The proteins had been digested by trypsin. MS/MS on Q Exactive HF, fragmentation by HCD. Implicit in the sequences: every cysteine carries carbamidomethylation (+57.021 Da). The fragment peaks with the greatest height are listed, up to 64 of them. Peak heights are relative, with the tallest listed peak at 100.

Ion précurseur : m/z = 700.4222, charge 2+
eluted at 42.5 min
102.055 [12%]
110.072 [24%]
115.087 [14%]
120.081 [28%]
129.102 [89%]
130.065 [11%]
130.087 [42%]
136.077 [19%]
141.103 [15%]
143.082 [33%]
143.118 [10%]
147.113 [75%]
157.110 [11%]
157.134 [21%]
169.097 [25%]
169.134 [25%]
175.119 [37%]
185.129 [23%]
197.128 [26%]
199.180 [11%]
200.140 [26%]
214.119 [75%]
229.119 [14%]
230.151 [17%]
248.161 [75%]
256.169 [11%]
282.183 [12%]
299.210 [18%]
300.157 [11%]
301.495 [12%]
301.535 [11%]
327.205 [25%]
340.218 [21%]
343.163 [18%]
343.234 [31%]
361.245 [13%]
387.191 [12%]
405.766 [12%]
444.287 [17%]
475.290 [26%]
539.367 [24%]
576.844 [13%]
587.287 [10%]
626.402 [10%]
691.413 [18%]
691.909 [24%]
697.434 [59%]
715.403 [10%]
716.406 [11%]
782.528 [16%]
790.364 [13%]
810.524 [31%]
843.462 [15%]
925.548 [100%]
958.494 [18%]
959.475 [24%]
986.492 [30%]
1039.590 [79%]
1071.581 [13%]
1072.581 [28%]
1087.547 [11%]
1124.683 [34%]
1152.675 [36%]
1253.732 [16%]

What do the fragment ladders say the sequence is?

Precursor (2+) at m/z 700.4222: neutral mass 1398.830 Da.

Take water plus a proton (19.018) as the start and read the y series from the C-terminus:
y1 147.113: +128.095 = K
y2 248.161: +101.048 = T
y3 361.245: +113.084 = L/I
y4 475.290: +114.045 = N
Step from the last y ion to MH+: 924.55 = a gap of unknown composition

b series, read from the N-terminus, beginning at a proton (1.007):
b ion 539.367: +538.360 = a gap of unknown composition
b ion 626.402: +87.035 = S
b ion 697.434: +71.032 = A
b ion 810.524: +113.090 = L/I
b ion 925.548: +115.024 = D
b ion 1039.590: +114.042 = N
b ion 1152.675: +113.085 = L/I
b ion 1253.732: +101.057 = T
Going from the last b ion to the whole peptide (MH+ minus water): 128.09 = K

Reading, N- to C-terminus: [538.360 Da]SALDNLTK (unresolved stretches are given as masses). I and L are not distinguished.

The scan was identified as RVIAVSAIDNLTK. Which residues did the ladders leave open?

538.360 Da is RVIAV, whose residues add up to 538.359.
The whole peptide comes to 1398.819 Da, against 1398.830 measured.

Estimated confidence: 99%
What each peak is:
129.10	y1-H2O
130.09	y1-NH3
147.11	y1
157.13	int IA-CO
185.13	int IA
229.12	int ID
230.15	y2-H2O
248.16	y2
300.16	int AID
340.22	b7-H2O++
343.16	int IDN
343.23	y3-H2O
361.25	y3
387.19	int SAID
405.77	b8++
475.29	y4
539.37	b5
576.84	b11++
626.40	b6
691.41	precursor-H2O++
691.91	precursor-NH3++
697.43	b7
782.53	a8
810.52	b8
843.46	y8-H2O
925.55	b9
1039.59	b10
1124.68	a11
1152.68	b11
1253.73	b12